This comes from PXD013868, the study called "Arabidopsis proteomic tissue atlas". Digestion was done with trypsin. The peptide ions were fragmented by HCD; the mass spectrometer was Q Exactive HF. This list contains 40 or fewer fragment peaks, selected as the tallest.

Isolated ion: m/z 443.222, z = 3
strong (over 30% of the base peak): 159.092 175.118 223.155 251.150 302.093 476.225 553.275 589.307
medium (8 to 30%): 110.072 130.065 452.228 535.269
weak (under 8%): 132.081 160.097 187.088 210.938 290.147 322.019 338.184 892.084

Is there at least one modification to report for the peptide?
No modifications to list.

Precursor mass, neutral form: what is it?
From (m/z − 1.00728) × 3 we get 1326.644 Da.

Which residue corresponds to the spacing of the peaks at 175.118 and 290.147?
Taking the difference yields 115.029, in agreement with aspartate (D), residue mass 115.027.

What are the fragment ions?
159.092,imm. W
476.225,y3
589.307,y4
251.150,b2
175.118,y1
223.155,a2
553.275,b5
110.072,imm. H
535.269,b5-H2O
452.228,b4
290.147,y2
160.097,imm. W 13C
338.184,b3

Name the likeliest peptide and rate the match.
HISNTWLWDR
Estimated confidence: 0.99

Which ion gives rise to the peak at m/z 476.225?
m/z 476.225 is assigned as y3, that is, the last 3 residues (WDR), charge 1+.

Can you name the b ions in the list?
b2, b3, b4 and b5.